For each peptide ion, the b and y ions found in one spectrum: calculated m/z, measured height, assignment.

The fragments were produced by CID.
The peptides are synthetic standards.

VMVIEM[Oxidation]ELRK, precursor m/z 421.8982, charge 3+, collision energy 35
147.113; 21 <y1>
152.111; 3 <y2²⁺>
208.653; 10 <y3²⁺>
231.116; 832 <b2>
273.174; 1 <y4²⁺>
303.214; 16 <y2>
330.185; 144 <b3>
346.692; 81 <y5²⁺>
411.213; 184 <y6²⁺>
416.298; 147 <y3>
443.269; 23 <b4>
467.755; 1081 <y7²⁺>
517.289; 9999 <y8²⁺>
545.341; 15 <y4>
559.291; 45 <b9²⁺>
572.311; 20 <b5>
582.809; 1847 <y9²⁺>
692.376; 6 <y5>
821.419; 6 <y6>

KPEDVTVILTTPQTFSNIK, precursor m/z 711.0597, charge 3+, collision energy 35
226.155; 117 <b2>
231.140; 28 <y4²⁺>
260.197; 100 <y2>
285.150; 13 <b5²⁺>
335.674; 9 <b6²⁺>
355.198; 81 <b3>
374.240; 311 <y3>
385.208; 63 <b7²⁺>
419.227; 39 <y7²⁺>
441.750; 416 <b8²⁺>
461.272; 892 <y4>
467.753; 2147 <y8²⁺>
470.225; 85 <b4>
498.292; 1070 <b9²⁺>
518.277; 970 <y9²⁺>
548.816; 954 <b10²⁺>
568.801; 689 <y10²⁺>
569.293; 601 <b5>
599.340; 1100 <b11²⁺>
608.340; 515 <y5>
625.343; 604 <y11²⁺>
670.341; 323 <b6>
681.885; 189 <y12²⁺>
709.388; 4 <y6>
711.896; 4 <b13²⁺>
731.419; 56 <y13²⁺>
762.419; 277 <b14²⁺>
769.409; 846 <b7>
831.477; 52 <y15²⁺>
835.954; 830 <b15²⁺>
837.446; 516 <y7>
879.470; 534 <b16²⁺>
882.493; 1407 <b8>
934.499; 9999 <y8>
936.491; 2079 <b17²⁺>
953.512; 146 <y17²⁺>
993.033; 1672 <b18²⁺>
995.577; 787 <b9>
1002.038; 103 <y18²⁺>
1035.547; 1319 <y9>
1096.625; 399 <b10>
1136.595; 1255 <y10>
1197.672; 737 <b11>
1249.679; 151 <y11>
1294.725; 20 <b12>
1362.763; 13 <y12>
1523.832; 4 <b14>
1661.947; 2 <y15>

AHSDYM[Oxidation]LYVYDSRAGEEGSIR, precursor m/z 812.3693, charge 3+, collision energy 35
288.203; 158 <y2>
296.135; 387 <b3>
361.134; 49 <b6²⁺>
374.185; 140 <y7²⁺>
375.235; 72 <y3>
409.704; 116 <y8²⁺>
411.162; 471 <b4>
417.676; 76 <b7²⁺>
432.257; 1205 <y4>
487.754; 348 <y9²⁺>
499.208; 30 <b8²⁺>
531.270; 9911 <y10²⁺>
561.299; 1390 <y5>
574.226; 545 <b5>
588.784; 303 <y11²⁺>
630.274; 240 <b10²⁺>
670.315; 994 <y12²⁺>
690.342; 178 <y6>
719.850; 1236 <y13²⁺>
721.261; 432 <b6>
731.303; 204 <b12²⁺>
747.363; 901 <y7>
801.381; 9843 <y14²⁺>
818.400; 420 <y8>
834.345; 358 <b7>
857.923; 1246 <y15²⁺>
873.383; 83 <b15²⁺>
931.441; 1291 <y16²⁺>
937.904; 770 <b16²⁺>
974.501; 204 <y9>
997.408; 637 <b8>
1002.426; 750 <b17²⁺>
1012.973; 4062 <y17²⁺>
1030.936; 171 <b18²⁺>
1061.533; 1295 <y10>
1070.486; 9999 <y18²⁺>
1074.452; 451 <b19²⁺>
1096.477; 968 <b9>
1176.560; 17 <y11>
1182.532; 24 <y20²⁺>
1259.540; 64 <b10>
1339.624; 186 <y12>
1374.567; 1044 <b11>
1438.692; 17 <y13>
1461.599; 70 <b12>

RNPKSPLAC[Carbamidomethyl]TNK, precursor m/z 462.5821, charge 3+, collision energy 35
136.079; 25 <b2²⁺>
147.113; 159 <y1>
181.605; 68 <y3²⁺>
248.653; 445 <b4²⁺>
261.156; 208 <y2>
261.621; 208 <y4²⁺>
271.151; 1271 <b2>
292.169; 1466 <b5²⁺>
297.139; 89 <y5²⁺>
340.696; 533 <b6²⁺>
353.681; 246 <y6²⁺>
362.203; 388 <y3>
368.204; 282 <b3>
397.238; 1445 <b7²⁺>
402.208; 9999 <y7²⁺>
432.756; 449 <b8²⁺>
445.724; 2140 <y8²⁺>
496.299; 8671 <b4>
509.771; 61 <y9²⁺>
512.771; 255 <b9²⁺>
522.234; 1214 <y4>
558.298; 417 <y10²⁺>
563.295; 335 <b10²⁺>
583.331; 2688 <b5>
593.271; 5043 <y5>
615.319; 102 <y11²⁺>
620.317; 1789 <b11²⁺>
680.384; 27 <b6>
706.355; 1474 <y6>
793.468; 81 <b7>
803.408; 2695 <y7>
864.505; 57 <b8>
890.440; 853 <y8>
1018.535; 3 <y9>
1024.536; 4 <b9>
1115.588; 6 <y10>

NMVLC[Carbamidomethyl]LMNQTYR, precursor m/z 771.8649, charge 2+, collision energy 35
246.091; 1074 <b2>
338.182; 2447 <y2>
345.159; 5019 <b3>
439.230; 3901 <y3>
458.243; 1835 <b4>
543.247; 435 <y8²⁺>
567.289; 2837 <y4>
599.789; 609 <y9²⁺>
618.274; 1219 <b5>
649.323; 2192 <y10²⁺>
681.331; 8319 <y5>
731.358; 2790 <b6>
812.372; 6694 <y6>
862.398; 3056 <b7>
925.456; 4231 <y7>
976.441; 1352 <b8>
1085.487; 9745 <y8>
1104.500; 2976 <b9>
1198.571; 9999 <y9>
1205.548; 3105 <b10>
1297.639; 2673 <y10>
1368.611; 825 <b11>

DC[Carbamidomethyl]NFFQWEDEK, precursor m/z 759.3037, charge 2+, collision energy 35
276.065; 2368 <b2>
276.155; 2368 <y2>
390.108; 1080 <b3>
391.182; 1996 <y3>
491.219; 59 <y7²⁺>
520.225; 3591 <y4>
537.176; 4741 <b4>
621.775; 258 <y9²⁺>
684.245; 2418 <b5>
701.790; 617 <y10²⁺>
706.304; 6376 <y5>
812.303; 2156 <b6>
834.363; 4389 <y6>
981.431; 9999 <y7>
998.383; 1479 <b7>
1127.425; 1108 <b8>
1128.500; 2661 <y8>
1242.452; 3257 <b9>
1242.543; 3257 <y9>
1371.495; 530 <b10>

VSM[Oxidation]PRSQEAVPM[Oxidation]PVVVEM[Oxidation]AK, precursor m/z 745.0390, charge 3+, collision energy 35
294.152; 4 <b5²⁺>
297.152; 8 <y5²⁺>
334.143; 8 <b3>
337.668; 16 <b6²⁺>
365.185; 25 <y3>
431.196; 24 <b4>
444.747; 153 <y8²⁺>
466.219; 38 <b8²⁺>
494.228; 56 <y4>
501.737; 911 <b9²⁺>
518.264; 45 <y9²⁺>
551.271; 1877 <b10²⁺>
566.791; 9999 <y10²⁺>
587.297; 35 <b5>
593.296; 127 <y5>
616.325; 215 <y11²⁺>
673.316; 731 <b12²⁺>
674.329; 246 <b6>
692.365; 196 <y6>
716.365; 114 <y13²⁺>
721.842; 54 <b13²⁺>
771.376; 75 <b14²⁺>
780.394; 9 <y14²⁺>
791.433; 26 <y7>
802.388; 42 <b7>
820.910; 97 <b15²⁺>
823.910; 5 <y15²⁺>
870.445; 85 <b16²⁺>
888.486; 1019 <y8>
901.961; 35 <y16²⁺>
931.430; 75 <b8>
934.966; 34 <b17²⁺>
950.487; 97 <y17²⁺>
1002.467; 332 <b9>
1035.521; 111 <y9>
1044.002; 20 <b19²⁺>
1067.521; 20 <y19²⁺>
1101.536; 4636 <b10>
1132.574; 1731 <y10>
1198.589; 5 <b11>
1231.642; 15 <y11>
1302.680; 3 <y12>
1345.624; 45 <b12>

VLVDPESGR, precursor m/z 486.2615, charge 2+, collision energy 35
175.119; 292 <y1>
213.160; 4008 <b2>
232.140; 40 <y2>
273.138; 736 <y5²⁺>
312.228; 1133 <b3>
319.172; 150 <y3>
330.651; 57 <y6²⁺>
380.185; 604 <y7²⁺>
427.255; 2309 <b4>
436.727; 1036 <y8²⁺>
448.215; 107 <y4>
524.308; 47 <b5>
545.268; 4148 <y5>
653.350; 86 <b6>
660.295; 4658 <y6>
740.383; 35 <b7>
759.363; 9999 <y7>
797.404; 302 <b8>
872.447; 292 <y8>

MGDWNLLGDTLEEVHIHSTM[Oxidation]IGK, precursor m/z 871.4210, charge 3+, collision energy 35
304.096; 410 <b3>
317.218; 112 <y3>
395.200; 20 <y7²⁺>
464.254; 192 <y4>
490.175; 687 <b4>
520.271; 436 <y9²⁺>
565.301; 430 <y5>
604.218; 688 <b5>
634.327; 962 <y11²⁺>
652.333; 635 <y6>
698.848; 885 <y12²⁺>
717.302; 1532 <b6>
755.390; 721 <y13²⁺>
789.392; 1064 <y7>
805.914; 1494 <y14²⁺>
830.387; 1752 <b7>
855.893; 1452 <b15²⁺>
863.427; 1942 <y15²⁺>
887.408; 500 <b8>
891.938; 9999 <y16²⁺>
902.476; 397 <y8>
912.435; 435 <b16²⁺>
948.480; 9276 <y17²⁺>
1002.435; 314 <b9>
1005.022; 5712 <y18²⁺>
1024.481; 460 <b18²⁺>
1039.535; 690 <y9>
1062.044; 5717 <y19²⁺>
1103.483; 356 <b10>
1138.604; 509 <y10>
1148.522; 337 <b20²⁺>
1155.083; 1158 <y20²⁺>
1205.064; 532 <b21²⁺>
1212.597; 674 <y21²⁺>
1216.567; 233 <b11>
1233.575; 1346 <b22²⁺>
1241.108; 1387 <y22²⁺>
1267.646; 264 <y11>
1345.609; 256 <b12>
1396.689; 151 <y12>
1474.652; 130 <b13>
1509.773; 18 <y13>
1573.720; 93 <b14>

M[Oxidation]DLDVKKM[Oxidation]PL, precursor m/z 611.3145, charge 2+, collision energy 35
229.155; 6664 <y2>
263.070; 1546 <b2>
366.228; 1316 <y6²⁺>
376.154; 4194 <b3>
376.190; 4194 <y3>
423.723; 989 <b7²⁺>
423.741; 989 <y7²⁺>
480.283; 9999 <y8²⁺>
491.181; 2990 <b4>
497.241; 1824 <b8²⁺>
504.285; 1849 <y4>
537.797; 1416 <y9²⁺>
545.767; 1767 <b9²⁺>
590.249; 2861 <b5>
632.380; 2143 <y5>
718.344; 640 <b6>
731.448; 3442 <y6>
846.439; 5942 <b7>
846.475; 5942 <y7>
959.559; 1305 <y8>
993.474; 4604 <b8>

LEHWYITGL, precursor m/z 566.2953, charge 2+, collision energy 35
189.123; 2712 <y2>
243.134; 64 <b2>
290.171; 5078 <y3>
380.193; 831 <b3>
403.255; 1219 <y4>
421.713; 79 <b6²⁺>
445.232; 23 <y7²⁺>
472.237; 690 <b7²⁺>
500.748; 3767 <b8²⁺>
509.753; 128 <y8²⁺>
566.272; 108 <b4>
566.318; 108 <y5>
729.336; 1734 <b5>
752.398; 428 <y6>
842.420; 9999 <b6>
889.457; 188 <y7>
943.467; 6713 <b7>
1000.489; 1869 <b8>
1018.499; 179 <y8>

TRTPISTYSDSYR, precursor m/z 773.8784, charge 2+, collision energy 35
258.156; 435 <b2>
338.182; 184 <y2>
359.204; 399 <b3>
379.214; 5 <b7²⁺>
425.214; 7690 <y3>
446.196; 26 <y7²⁺>
456.257; 41 <b4>
460.745; 56 <b8²⁺>
504.261; 34 <b9²⁺>
540.241; 248 <y4>
546.254; 37 <y9²⁺>
569.341; 731 <b5>
594.780; 313 <y10²⁺>
605.291; 107 <b11²⁺>
627.273; 476 <y5>
645.304; 239 <y11²⁺>
656.373; 316 <b6>
686.823; 56 <b12²⁺>
723.355; 404 <y12²⁺>
757.420; 491 <b7>
790.337; 557 <y6>
891.384; 787 <y7>
920.484; 478 <b8>
978.416; 1889 <y8>
1007.516; 324 <b9>
1091.500; 296 <y9>
1122.543; 9999 <b10>
1188.553; 2905 <y10>
1209.575; 509 <b11>
1289.601; 2145 <y11>
1372.638; 748 <b12>